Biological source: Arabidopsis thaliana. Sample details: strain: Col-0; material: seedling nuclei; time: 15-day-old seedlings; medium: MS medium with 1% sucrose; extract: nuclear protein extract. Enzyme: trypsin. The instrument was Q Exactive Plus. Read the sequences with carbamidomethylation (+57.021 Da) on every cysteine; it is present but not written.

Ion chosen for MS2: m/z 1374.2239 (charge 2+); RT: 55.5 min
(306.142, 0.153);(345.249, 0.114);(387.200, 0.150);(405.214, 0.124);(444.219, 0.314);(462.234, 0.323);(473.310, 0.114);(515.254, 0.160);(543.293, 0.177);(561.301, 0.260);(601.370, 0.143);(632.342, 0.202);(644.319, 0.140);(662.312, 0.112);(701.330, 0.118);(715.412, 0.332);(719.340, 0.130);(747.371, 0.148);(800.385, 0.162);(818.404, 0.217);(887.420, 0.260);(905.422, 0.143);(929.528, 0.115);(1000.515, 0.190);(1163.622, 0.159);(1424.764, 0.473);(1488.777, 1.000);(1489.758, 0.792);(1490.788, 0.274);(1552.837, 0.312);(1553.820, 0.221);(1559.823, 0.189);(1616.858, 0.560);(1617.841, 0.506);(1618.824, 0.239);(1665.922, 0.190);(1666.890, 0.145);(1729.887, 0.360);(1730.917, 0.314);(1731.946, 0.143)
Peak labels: y_3 +VVK at 345.249 | y_4 +Q at 473.310 | y_5 +Q at 601.370 | y_6 +N at 715.412 | y_8 +TL at 929.528 | y_10 +SM[+15.9949] at 1163.622 | y_13 +PVE at 1488.777 | y_14 +A at 1559.823 | y_15 +G at 1616.858 | y_16 +L at 1729.887 | b_5 at 462.234 | b_6 +V at 561.301 | b_7 +A at 632.342 | b_8 +D at 747.371 | b_9 +A at 818.404 | b_10 +S at 905.422 | y_15-CH4SO at 1552.837 | y_16-CH4SO at 1665.922 | b_5-H2O at 444.219 | b_6-H2O at 543.293 | b_9-H2O at 800.385 | b_10-H2O at 887.420 | b_11-H2O at 1000.515 | int. VSFA at 405.214
Shortlist:
  GVSFAVADASILGAPVESM[+15.9949]TLNQQVVK: very high, 99%
Formula: C120H199N31O40S
Precursor mass error: +4.4 ppm
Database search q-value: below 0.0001
Neutral mass: 2746.433 Da
Residues whose order the peaks leave open: G1-A5, P15-E17, S18-M19, T20-L21, V25-K27